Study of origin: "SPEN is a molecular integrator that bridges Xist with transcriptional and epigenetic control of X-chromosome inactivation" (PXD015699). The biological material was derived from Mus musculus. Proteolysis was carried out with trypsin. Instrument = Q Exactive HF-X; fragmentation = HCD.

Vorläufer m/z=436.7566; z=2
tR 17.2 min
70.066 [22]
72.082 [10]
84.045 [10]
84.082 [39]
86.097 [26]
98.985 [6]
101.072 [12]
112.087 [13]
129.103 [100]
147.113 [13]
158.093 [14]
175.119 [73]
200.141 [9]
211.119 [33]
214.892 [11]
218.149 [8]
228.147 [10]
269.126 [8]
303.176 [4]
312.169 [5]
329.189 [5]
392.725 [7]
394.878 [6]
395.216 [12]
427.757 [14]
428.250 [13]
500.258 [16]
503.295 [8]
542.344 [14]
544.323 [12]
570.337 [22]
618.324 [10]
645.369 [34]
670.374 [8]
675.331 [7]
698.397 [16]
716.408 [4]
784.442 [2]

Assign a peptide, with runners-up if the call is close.
ARTAGIQR, 95%

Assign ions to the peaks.
| m/z | ion |
|---|---|
| 175.119 | y1 |
| 303.176 | y2 |
| 544.323 | y5 |
| 645.369 | y6 |
| 228.147 | b2 |
| 570.337 | b6 |
| 698.397 | b7 |
| 158.093 | y1-17 |
| 784.442 | y7-17 |
| 392.725 | y7-17^2 |
| 211.119 | b2-17 |
| 312.169 | b3-17 |
| 542.344 | a6 |
| 427.757 | parent-18^2 |
| 428.250 | parent-17^2 |
| 84.045 | Imm-Q-17 |
| 86.097 | Imm-L/I |
| 101.072 | Imm-Q |
| 112.087 | Imm-R-17 |

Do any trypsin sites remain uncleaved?
The chain stayed uncut after R2, which makes 1.

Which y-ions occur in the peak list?
y1, y2, y5 and y6.

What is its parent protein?
KH domain-containing, RNA-binding, signal transduction-associated protein 1 (Khdrbs1, Q60749), residues 347 to 354.